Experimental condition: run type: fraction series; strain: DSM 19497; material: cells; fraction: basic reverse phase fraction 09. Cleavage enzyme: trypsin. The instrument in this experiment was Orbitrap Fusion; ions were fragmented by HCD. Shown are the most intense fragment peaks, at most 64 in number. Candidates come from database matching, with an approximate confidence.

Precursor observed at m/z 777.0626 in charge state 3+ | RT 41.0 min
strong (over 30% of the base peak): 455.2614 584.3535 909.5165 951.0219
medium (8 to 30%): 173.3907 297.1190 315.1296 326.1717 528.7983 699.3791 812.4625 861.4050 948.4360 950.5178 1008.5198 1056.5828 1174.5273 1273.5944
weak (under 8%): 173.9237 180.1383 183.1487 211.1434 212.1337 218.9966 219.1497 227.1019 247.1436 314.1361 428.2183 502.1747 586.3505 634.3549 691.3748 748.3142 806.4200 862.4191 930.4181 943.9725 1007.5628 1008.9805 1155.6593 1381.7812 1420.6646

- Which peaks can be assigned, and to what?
  * 584.3535 = y5
* 699.3791 = y6
* 812.4625 = y7
* 909.5165 = y8
* 455.2614 = y8^2
* 1056.5828 = y9
* 528.7983 = y9^2
* 1155.6593 = y10
* 691.3748 = y12^2
* 247.1436 = b2
* 748.3142 = b6
* 861.4050 = b7
* 948.4360 = b8
* 1174.5273 = b10
* 1273.5944 = b11
* 1420.6646 = b12
* 930.4181 = b8-H2O
* 219.1497 = a2
* 183.1487 = PI-CO internal
* 211.1434 = PI internal
* 227.1019 = PE internal
* 314.1361 = SPE internal
* 326.1717 = PEV internal
* 502.1747 = DEQE internal

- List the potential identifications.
  1. FVDEQEISPEVFPIDPALQR | 0.99

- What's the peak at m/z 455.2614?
  The annotation at m/z 455.2614 is y8^2, which stands for the last 8 residues (PIDPALQR), charge 2+.

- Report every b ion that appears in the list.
  b2, b6, b7, b8, b10, b11 and b12.

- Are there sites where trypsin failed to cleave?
  It has none.

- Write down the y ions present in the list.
  y5, y6, y7, y8, y9, y10 and y12.